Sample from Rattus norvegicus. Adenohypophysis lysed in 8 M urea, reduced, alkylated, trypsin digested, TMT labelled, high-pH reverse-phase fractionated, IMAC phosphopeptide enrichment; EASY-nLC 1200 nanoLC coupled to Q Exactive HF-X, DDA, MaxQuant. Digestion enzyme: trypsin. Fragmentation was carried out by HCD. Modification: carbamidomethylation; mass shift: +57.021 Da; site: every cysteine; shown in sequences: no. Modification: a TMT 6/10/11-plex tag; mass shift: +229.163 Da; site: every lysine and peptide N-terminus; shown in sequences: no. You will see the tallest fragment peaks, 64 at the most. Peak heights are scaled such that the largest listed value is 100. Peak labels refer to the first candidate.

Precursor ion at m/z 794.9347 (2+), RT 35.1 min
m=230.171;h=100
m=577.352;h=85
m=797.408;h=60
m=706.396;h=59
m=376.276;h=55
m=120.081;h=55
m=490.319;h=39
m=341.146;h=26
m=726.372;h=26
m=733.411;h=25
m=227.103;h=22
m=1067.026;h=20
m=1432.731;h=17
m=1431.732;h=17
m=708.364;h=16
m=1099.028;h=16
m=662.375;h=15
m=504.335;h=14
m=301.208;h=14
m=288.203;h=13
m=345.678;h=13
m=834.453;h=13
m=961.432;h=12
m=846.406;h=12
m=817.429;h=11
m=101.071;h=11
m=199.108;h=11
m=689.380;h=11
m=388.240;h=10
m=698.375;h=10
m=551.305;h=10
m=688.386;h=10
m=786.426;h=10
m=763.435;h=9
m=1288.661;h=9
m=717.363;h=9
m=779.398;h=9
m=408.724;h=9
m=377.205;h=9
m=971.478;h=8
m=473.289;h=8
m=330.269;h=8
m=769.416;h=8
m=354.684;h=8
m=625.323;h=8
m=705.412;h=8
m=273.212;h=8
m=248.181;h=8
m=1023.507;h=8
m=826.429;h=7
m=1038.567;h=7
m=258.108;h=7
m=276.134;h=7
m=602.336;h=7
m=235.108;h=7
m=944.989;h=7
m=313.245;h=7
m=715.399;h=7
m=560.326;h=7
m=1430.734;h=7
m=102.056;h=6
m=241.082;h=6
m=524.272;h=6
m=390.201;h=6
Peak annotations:
y1	376.276
y2	504.335
y4	763.435
y6	1038.567
y8	1288.661
b1	301.208
b2	388.240
b3	551.305
b4	698.375
b5	826.429
a1	273.212
parent-NH3(2+)	786.426
imm(Q)	101.071
imm(F)	120.081
whole tag	230.171
Possible identities:
1. ASYFQCVQK (prob. 99%)
Precursor mass error: +4.0 ppm; Matched intensity: 31%; Bond coverage: 7 of 8; Taxon: Rattus norvegicus; Neutral mass: 1587.855 Da; Order not fixed by the main ion series: C6-V7
Further peaks fit a co-eluting peptide: M(ox)FTTAPENVDKEDEDFQESNK [z=4] - y2 490.319, b2 524.272, y3 577.352, b3 625.323, y4 706.396, b4 726.372, b5 797.408, y5 834.453, b7 1023.507